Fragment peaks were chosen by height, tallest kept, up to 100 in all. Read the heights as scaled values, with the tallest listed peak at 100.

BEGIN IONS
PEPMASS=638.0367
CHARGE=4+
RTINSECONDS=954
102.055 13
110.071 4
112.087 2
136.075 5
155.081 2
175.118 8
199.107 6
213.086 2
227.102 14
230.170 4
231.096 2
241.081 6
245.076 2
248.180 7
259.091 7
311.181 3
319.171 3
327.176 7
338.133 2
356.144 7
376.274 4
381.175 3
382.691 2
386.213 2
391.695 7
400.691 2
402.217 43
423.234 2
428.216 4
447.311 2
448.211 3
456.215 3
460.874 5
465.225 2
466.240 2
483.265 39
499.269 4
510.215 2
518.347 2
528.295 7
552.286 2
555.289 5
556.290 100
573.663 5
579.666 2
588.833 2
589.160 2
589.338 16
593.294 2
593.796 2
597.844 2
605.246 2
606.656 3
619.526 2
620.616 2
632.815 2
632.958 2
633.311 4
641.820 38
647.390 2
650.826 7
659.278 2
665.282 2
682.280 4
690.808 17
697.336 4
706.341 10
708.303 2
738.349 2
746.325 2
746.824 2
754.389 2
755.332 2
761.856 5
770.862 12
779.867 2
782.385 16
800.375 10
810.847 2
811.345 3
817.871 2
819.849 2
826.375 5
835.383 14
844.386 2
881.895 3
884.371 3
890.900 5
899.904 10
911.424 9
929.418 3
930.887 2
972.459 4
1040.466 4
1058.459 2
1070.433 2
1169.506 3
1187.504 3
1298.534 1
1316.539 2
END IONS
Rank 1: [TMT6plex]-GDPGPEEEEPGRPHGES[Phospho]PPNR [near certain, 99%]
Formula: C100[13C]4H159N31[15N]O41P | Theoretical neutral mass: 2548.1183 Da | Mass error: -0.2 ppm | Explained intensity: 73% | Backbone bonds with an ion: 11 of 20 | Protein: Coiled-coil domain-containing protein 9 isoform X1 (ccdc9, A0AC58HAW8) | Protein's organism: Danio rerio | Order not fixed by the main ion series: G1-D2, P5-E6, P10-R12, P13-S17, P19-N20
What each peak is: 556.290 is b4 | 402.217 is b2 | 483.265 is y4 | 641.820 is y12-H3PO4²⁺ | 690.808 is y12²⁺ | 782.385 is b6 | 835.383 is y15-H3PO4²⁺ | 227.102 is int. PE | 102.055 is imm E | 770.862 is y14-H3PO4²⁺ | 706.341 is y13-H3PO4²⁺ | 899.904 is y16-H3PO4²⁺ | 911.424 is b7 | 175.118 is y1 | 356.144 is int. PEE | 259.091 is int. EE | 528.295 is a4 | 199.107 is int. PE-CO | 241.081 is int. EE-H2O | 460.874 is y12³⁺ | 499.269 is b3 | 972.459 is y9-H3PO4 | 1040.466 is b8 | 230.170 is whole tag | 110.071 is imm H | 1169.506 is b9 | 811.345 is y14-H2O²⁺ iso1 | 311.181 is int. PGR | 884.371 is y15²⁺ | 381.175 is int. PGPE | 738.349 is y7-H3PO4 | 746.824 is y13-H2O²⁺ iso1 | 746.325 is y13-H2O²⁺ | 338.133 is int. PEE-H2O | 466.240 is y4-NH3 | 754.389 is a6 | 779.867 is b13-H2O²⁺ | 231.096 is int. EE-CO | 386.213 is y3 | 552.286 is y5-H3PO4 | 810.847 is y14-H2O²⁺ | 1070.433 is y9 | 755.332 is y13²⁺ | 112.087 is imm R-NH3 | 213.086 is int. DP | 593.796 is y11-H3PO4²⁺ iso1 | 510.215 is int. PGPEE | 593.294 is y11-H3PO4²⁺ | 155.081 is int. PG | 665.282 is y17³⁺ | 819.849 is y14²⁺

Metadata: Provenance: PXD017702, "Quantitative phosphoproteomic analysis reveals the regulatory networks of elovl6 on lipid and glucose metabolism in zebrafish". The sample was prepared from Danio rerio. Conditions of this sample: material: liver; extract: IMAC phosphopeptide enrichment; tmt mix: wild type and elovl6 knockout livers. Proteolysis: trypsin. The mass spectrometer used was Q Exactive Plus, with HCD as the fragmentation method.